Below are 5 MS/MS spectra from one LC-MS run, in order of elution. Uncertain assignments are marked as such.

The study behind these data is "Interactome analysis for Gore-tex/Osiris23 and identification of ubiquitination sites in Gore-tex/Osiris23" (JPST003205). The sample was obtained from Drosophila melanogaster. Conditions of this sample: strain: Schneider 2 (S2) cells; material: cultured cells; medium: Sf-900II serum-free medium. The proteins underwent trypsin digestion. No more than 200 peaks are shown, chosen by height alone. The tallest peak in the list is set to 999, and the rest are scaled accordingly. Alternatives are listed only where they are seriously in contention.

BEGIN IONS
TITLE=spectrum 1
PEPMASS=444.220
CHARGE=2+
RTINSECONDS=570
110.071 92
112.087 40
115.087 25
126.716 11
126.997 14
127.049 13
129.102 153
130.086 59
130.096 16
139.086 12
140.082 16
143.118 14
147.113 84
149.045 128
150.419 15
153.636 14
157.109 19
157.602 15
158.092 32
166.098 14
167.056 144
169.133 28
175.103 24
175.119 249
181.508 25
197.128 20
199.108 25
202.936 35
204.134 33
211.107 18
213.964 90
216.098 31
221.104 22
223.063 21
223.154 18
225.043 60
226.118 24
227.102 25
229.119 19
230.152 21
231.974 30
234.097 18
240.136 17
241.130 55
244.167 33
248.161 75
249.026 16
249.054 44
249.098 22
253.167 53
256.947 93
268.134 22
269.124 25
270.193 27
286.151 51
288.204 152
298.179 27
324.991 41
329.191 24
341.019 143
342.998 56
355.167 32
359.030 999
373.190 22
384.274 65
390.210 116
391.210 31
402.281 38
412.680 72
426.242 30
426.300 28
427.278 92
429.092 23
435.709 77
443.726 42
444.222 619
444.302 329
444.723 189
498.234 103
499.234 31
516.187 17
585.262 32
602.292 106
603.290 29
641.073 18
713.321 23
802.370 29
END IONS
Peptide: REPDSQR
Confidence in the match: favoured
Ion assignments: 175.119 y1+ | 390.210 y3+ | 602.292 y5+ | 286.151 b2+ | 498.234 b4+ | 585.262 b5+ | 713.321 b6+ | 157.109 y1-H2O+ | 158.092 y1-NH3+ | 269.124 b2-NH3+ | 435.709 p-NH3++ | 444.222 p++ | 112.087 immonium R-NH3 | 391.210 y3+ 13C | 444.723 p++ 13C | 499.234 b4+ 13C | 603.290 y5+ 13C

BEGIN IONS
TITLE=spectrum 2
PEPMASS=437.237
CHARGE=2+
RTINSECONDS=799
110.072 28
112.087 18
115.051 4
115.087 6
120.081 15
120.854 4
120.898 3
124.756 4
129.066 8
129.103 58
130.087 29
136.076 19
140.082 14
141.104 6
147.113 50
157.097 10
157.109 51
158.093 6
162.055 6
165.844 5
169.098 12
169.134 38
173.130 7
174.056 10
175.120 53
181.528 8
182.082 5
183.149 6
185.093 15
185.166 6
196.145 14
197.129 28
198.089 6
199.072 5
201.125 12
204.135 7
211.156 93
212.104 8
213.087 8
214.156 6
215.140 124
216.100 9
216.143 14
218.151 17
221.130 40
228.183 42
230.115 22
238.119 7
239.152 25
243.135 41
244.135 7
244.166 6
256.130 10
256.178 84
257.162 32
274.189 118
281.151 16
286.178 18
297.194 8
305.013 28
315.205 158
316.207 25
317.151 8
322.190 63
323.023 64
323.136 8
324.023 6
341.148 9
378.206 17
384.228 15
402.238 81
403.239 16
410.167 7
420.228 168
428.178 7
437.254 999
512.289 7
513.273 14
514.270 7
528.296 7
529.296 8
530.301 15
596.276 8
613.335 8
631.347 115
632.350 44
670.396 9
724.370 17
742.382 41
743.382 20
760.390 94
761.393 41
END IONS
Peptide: IETQSPAK
Confidence in the match: secure
Ion assignments: 147.113 y1+ | 218.151 y2+ | 315.205 y3+ | 402.238 y4+ | 530.301 y5+ | 631.347 y6+ | 760.390 y7+ | 243.135 b2+ | 129.103 y1-H2O+ | 130.087 y1-NH3+ | 201.125 y2-NH3+ | 297.194 y3-H2O+ | 384.228 y4-H2O+ | 512.289 y5-H2O+ | 513.273 y5-NH3+ | 613.335 y6-H2O+ | 742.382 y7-H2O+ | 215.140 a2+ | 238.119 internal SPA-H2O | 256.130 internal SPA | 216.143 a2+ 13C | 316.207 y3+ 13C | 403.239 y4+ 13C | 632.350 y6+ 13C | 743.382 y7-H2O+ 13C | 761.393 y7+ 13C

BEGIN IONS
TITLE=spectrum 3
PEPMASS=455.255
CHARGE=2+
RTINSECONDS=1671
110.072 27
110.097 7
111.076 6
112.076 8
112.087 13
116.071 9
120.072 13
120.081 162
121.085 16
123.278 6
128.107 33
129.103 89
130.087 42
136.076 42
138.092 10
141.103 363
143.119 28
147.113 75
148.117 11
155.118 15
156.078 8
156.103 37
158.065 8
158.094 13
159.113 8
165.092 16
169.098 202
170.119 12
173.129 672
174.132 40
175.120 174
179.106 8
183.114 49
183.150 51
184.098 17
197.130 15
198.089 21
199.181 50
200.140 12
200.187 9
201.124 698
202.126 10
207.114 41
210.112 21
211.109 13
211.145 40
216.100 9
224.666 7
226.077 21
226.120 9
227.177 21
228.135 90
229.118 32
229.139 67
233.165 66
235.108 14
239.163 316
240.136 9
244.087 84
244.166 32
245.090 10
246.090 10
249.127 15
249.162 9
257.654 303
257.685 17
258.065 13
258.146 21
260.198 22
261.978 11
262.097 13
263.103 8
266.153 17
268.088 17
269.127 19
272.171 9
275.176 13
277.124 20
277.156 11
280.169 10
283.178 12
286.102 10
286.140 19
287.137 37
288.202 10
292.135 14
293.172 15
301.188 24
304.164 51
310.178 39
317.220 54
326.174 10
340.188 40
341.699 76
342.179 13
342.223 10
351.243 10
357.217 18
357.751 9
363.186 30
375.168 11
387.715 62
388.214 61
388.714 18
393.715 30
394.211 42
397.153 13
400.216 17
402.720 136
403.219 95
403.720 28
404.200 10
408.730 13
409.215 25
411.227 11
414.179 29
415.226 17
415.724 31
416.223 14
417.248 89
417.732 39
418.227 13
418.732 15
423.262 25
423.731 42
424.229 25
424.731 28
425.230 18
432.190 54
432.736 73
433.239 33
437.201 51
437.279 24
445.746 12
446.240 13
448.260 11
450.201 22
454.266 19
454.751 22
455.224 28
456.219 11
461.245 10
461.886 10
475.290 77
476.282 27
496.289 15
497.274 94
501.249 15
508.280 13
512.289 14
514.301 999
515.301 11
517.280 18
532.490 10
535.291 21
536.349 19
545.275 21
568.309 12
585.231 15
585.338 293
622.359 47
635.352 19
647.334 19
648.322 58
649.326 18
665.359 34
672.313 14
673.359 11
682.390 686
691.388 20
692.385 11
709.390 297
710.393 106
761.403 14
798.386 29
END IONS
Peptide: TVSFGTGIK
Confidence in the match: secure
Ion assignments: 147.113 y1+ | 260.198 y2+ | 317.220 y3+ | 475.290 y5+ | 622.359 y6+ | 709.390 y7+ | 201.124 b2+ | 129.103 y1-H2O+ | 130.087 y1-NH3+ | 183.114 b2-H2O+ | 173.129 a2+ | 198.089 internal GTG-H2O | 216.100 internal GTG | 120.081 immonium F | 121.085 immonium F 13C | 148.117 y1+ 13C | 174.132 a2+ 13C | 202.126 b2+ 13C | 710.393 y7+ 13C

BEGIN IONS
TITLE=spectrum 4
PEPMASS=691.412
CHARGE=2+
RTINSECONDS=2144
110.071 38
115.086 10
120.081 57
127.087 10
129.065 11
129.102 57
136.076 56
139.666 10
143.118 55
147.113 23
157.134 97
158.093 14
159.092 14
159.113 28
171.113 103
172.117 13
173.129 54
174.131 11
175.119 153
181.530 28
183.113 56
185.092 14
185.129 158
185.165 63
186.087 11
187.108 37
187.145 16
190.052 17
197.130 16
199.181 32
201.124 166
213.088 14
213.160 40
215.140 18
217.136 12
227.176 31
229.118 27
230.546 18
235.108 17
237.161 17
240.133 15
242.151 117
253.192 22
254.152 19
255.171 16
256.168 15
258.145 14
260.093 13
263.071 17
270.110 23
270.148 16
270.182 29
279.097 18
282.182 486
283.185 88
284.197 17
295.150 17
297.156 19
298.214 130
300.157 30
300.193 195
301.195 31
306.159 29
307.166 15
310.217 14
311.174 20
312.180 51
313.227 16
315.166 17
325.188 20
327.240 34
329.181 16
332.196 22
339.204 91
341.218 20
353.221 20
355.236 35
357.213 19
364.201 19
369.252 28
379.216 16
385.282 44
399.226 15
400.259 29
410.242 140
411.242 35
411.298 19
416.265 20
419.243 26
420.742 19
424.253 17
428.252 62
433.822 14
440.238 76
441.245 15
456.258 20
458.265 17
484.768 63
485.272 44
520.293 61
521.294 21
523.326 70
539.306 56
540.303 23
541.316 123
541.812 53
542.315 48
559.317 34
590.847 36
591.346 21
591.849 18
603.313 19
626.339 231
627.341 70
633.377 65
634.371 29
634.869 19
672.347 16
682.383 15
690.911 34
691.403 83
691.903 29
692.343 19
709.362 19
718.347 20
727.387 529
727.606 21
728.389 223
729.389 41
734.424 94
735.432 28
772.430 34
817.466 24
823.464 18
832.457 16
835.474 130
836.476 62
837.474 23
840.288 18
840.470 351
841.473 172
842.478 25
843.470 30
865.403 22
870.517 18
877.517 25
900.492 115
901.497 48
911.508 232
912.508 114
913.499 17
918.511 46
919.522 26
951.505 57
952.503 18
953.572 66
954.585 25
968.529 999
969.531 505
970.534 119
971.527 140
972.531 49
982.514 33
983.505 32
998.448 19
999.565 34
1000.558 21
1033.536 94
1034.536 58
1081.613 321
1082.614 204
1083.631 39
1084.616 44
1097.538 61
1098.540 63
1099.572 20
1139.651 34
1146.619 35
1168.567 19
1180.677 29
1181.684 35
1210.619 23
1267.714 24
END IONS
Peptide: ALLLAGANVNLNAK
Confidence in the match: probable
Ion assignments: 147.113 y1+ | 332.196 y3+ | 559.317 y5+ | 772.430 y7+ | 843.470 y8+ | 900.492 y9+ | 971.527 y10+ | 1084.616 y11+ | 185.129 b2+ | 298.214 b3+ | 411.298 b4+ | 129.102 y1-H2O+ | 201.124 y2-NH3+ | 315.166 y3-NH3+ | 428.252 y4-NH3+ | 1180.677 y12-NH3+ | 590.847 y12-NH3++ | 157.134 a2+ | 591.346 y12-NH3++ 13C | 591.849 y12-NH3++ 13C2 | 901.497 y9+ 13C | 972.531 y10+ 13C | 1181.684 y12-NH3+ 13C
Probably mixed in: LSVLGAITSVQHR (2+), giving 175.119 y1+ | 300.193 b3+ | 312.180 y2+ | 440.238 y3+ | 539.306 y4+ | 626.339 y5+ | 727.387 y6+ | 840.470 y7+ | 911.508 y8+ | 968.529 y9+ | 1081.613 y10+ | 1267.714 y12+

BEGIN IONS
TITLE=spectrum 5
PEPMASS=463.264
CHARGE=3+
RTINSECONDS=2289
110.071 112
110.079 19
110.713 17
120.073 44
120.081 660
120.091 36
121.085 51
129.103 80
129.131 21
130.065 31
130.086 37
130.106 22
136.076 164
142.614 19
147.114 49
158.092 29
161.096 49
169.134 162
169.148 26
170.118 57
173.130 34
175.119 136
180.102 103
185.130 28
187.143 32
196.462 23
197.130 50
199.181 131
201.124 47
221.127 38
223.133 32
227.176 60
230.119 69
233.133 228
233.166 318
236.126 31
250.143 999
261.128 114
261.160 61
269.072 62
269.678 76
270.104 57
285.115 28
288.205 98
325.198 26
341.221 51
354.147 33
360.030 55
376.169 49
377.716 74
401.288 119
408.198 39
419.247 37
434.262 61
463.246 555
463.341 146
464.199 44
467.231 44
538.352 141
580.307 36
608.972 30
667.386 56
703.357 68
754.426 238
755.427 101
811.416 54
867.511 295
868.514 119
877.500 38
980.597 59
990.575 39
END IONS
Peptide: FIM[Oxidation]ILSEHLLR
Confidence in the match: secure
Ion assignments: 175.119 y1+ | 288.205 y2+ | 401.288 y3+ | 538.352 y4+ | 269.678 y4++ | 667.386 y5+ | 754.426 y6+ | 377.716 y6++ | 867.511 y7+ | 434.262 y7++ | 980.597 y8+ | 261.160 b2+ | 408.198 b3+ | 158.092 y1-NH3+ | 325.198 y5-H2O++ | 233.166 a2+ | 173.130 internal LS-CO | 199.181 internal IL-CO | 201.124 internal LS | 227.176 internal IL | 233.133 internal IM[Oxidation]-CO | 261.128 internal IM[Oxidation] | 467.231 internal LSEH | 110.071 immonium H | 120.081 immonium F | 121.085 immonium F 13C | 755.427 y6+ 13C | 868.514 y7+ 13C